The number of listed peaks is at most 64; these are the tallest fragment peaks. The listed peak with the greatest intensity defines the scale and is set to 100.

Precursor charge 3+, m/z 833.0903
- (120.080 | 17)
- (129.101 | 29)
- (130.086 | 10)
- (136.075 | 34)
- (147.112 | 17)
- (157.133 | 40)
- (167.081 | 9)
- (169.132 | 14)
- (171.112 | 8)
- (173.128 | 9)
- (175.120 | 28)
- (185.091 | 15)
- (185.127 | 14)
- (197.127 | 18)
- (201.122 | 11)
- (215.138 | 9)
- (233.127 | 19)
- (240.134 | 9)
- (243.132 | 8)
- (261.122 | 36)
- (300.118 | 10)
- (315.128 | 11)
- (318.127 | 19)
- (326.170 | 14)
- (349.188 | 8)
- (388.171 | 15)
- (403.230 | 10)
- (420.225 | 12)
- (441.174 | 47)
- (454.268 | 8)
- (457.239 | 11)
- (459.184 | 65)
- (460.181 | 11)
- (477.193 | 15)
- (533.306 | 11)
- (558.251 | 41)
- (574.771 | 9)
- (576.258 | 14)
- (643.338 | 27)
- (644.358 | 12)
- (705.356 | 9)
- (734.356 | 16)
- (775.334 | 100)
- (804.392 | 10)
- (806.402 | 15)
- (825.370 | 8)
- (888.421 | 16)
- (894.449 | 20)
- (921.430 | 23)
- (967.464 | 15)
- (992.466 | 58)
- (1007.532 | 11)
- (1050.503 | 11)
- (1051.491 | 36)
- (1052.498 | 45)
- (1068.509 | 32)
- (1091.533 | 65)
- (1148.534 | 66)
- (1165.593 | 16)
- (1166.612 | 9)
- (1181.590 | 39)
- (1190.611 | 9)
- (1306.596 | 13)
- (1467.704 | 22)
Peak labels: 175.120 [y1 +R], 403.230 [y3 +LD], 775.334 [y6 +PC(+57.02)D], 388.171 [y6++], 888.421 [y7 +I], 1051.491 [y8 +Y], 1148.534 [y9 +P], 574.771 [y9++], 1306.596 [y11 +GT], 185.127 [b2 +AI], 921.430 [y16-H2O++], 1050.503 [y18-NH3++], 157.133 [a2], 326.170 [internal-PVE], 136.075 [immonium Y], 1052.498 [y8 isotope]
Sequence: AIPVEKPEDVIGTPYIPC(+57.02)DLDR - very likely
Mass error: -3.2 ppm; Intensity explained: 34%; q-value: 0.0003

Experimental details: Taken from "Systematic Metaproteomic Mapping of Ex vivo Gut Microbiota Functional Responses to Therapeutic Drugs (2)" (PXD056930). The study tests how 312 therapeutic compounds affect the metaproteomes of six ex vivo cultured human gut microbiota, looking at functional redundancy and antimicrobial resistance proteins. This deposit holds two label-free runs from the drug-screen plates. Conditions of this sample: organism: human gut metagenome; material: feces (ex vivo cultured gut microbiota). Digestion protease: trypsin. Instrument: Orbitrap Exploris 480; fragmentation: HCD.